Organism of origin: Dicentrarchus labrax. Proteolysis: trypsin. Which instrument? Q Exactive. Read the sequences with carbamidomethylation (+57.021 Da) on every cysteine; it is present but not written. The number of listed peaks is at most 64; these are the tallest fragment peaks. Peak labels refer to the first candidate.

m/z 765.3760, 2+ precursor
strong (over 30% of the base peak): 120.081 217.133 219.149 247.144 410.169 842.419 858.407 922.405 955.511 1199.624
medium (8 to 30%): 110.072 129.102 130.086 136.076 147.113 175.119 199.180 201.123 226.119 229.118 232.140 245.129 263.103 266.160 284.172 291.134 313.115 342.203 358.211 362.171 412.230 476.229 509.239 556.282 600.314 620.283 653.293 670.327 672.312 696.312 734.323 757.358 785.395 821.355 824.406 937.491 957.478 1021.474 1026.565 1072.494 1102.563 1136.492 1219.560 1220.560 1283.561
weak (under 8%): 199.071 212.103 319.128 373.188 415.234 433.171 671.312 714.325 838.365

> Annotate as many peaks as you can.
immonium H 110.07
immonium F 120.08
y1-18 129.10
y1-17 130.09
y1 147.11
b2-18 199.07
y2-18 266.16
y2 284.17
b3-18 313.12
internal-PFL 358.21
b4-18 410.17
internal-PFLG 415.23
y10(2+) 600.31
b6-18 670.33
y5 672.31
y6 785.40
y7-18 824.41
y7 842.42
y8-18 937.49
y8 955.51
y9 1102.56
y10 1199.62

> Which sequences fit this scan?
ESNPFLGIDCLHK - 99%

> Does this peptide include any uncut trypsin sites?
Missed sites: 0.

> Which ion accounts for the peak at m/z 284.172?
m/z 284.172 is identified as y2, representing the last 2 residues (HK), charge 1+.

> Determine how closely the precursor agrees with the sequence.
The calculated value is m/z 765.3745, and the resulting error is +2.0 ppm.